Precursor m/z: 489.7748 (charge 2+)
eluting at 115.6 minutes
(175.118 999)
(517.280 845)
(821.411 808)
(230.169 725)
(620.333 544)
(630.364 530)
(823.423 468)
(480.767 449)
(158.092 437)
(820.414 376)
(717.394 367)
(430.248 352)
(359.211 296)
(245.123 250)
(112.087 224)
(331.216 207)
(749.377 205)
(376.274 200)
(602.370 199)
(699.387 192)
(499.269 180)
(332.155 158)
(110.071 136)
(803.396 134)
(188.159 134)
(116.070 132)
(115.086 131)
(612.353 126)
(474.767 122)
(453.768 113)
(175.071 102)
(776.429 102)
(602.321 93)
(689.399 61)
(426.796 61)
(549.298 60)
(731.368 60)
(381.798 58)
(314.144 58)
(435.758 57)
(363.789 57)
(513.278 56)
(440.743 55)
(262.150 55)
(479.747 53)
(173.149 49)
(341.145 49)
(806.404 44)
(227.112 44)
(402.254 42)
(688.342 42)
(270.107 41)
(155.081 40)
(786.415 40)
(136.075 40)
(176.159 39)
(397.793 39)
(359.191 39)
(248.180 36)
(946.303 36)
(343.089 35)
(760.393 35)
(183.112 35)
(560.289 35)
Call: (+229.16)-EASLSSR 99%
Modifications: a TMT 6/10/11-plex tag on the N-terminus
Molecular formula: C37[13C]4H72N11[15N]O15
Backbone bonds with an ion: 6 of 6
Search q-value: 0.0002
From protein: Peptidase S9 prolyl oligopeptidase catalytic domain-containing protein (CHLRE_16g676500v5, A0A2K3CVC6)
Taxon: Chlamydomonas reinhardtii
Measured neutral mass: 977.535 Da
Order not shown by the fragments: none
Peak assignments:
175.12: y1 +R
262.15: y2 +S
549.30: y5 +SLS
620.33: y6 +A
359.21: b1 +(+229.16)-E
430.25: b2 +A
517.28: b3 +S
630.36: b4 +L
717.39: b5 +S
158.09: y1-NH3
245.12: y2-NH3
332.16: y3-NH3
602.32: y6-H2O
499.27: b3-H2O
612.35: b4-H2O
699.39: b5-H2O
786.42: b6-H2O
331.22: a1
402.25: a2
602.37: a4
689.40: a5
480.77: parent-H2O 2+
175.07: internal-SS
359.19: internal-ASLS
112.09: imm(R-NH3)
230.17: intact tag

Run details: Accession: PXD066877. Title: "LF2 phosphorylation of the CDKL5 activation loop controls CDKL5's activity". Sample species: Chlamydomonas reinhardtii. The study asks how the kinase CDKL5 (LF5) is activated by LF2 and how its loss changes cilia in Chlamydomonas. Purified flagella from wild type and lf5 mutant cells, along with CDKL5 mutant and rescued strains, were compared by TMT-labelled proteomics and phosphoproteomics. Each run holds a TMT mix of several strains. Protein digestion was performed with trypsin. Frag. method: HCD.